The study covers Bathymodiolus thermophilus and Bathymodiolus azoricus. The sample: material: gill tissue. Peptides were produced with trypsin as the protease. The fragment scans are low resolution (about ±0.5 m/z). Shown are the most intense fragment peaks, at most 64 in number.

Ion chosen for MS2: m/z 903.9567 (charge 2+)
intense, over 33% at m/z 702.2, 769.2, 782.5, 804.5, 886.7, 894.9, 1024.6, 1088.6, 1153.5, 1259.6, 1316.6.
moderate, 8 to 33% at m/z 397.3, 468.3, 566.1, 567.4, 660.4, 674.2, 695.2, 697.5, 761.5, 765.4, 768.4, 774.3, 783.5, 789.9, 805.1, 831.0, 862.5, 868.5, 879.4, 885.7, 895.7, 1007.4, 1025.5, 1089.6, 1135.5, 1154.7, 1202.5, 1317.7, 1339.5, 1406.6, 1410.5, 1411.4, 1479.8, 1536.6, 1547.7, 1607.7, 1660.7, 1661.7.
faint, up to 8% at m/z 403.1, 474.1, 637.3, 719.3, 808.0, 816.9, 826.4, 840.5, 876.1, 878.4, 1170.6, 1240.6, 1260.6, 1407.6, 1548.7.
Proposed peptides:
1) AQAGYYEIESQVAHLK (confidence 99%)
Modifications: none
Elemental formula: C81H123N21O26
Error: +2.2 ppm
Backbone bonds with an ion: 13 of 15
Residues whose order the peaks leave open: A1-Q2, I8-E9
Annotation:
397.3 y3
468.3 y4
567.4 y5
695.2 y6
782.5 y7
1024.6 y9
1153.5 y10
1316.6 y11
1479.8 y12
1536.6 y13
769.2 y13 2+
1607.7 y14
804.5 y14 2+
1240.6 b11
1339.5 b12
1410.5 b13
1547.7 b14
774.3 b14 2+
1660.7 b15
831.0 b15 2+
1135.5 y10-H2O
474.1 b5-NH3
637.3 b6-NH3
878.4 b8-H2O
879.4 b8-NH3
1007.4 b9-H2O
765.4 b7-H2O or y7-NH3
894.9 parent-H2O 2+
1154.7 y10 isotope
1317.7 y11 isotope
1411.4 b13 isotope
1548.7 b14 isotope
1661.7 b15 isotope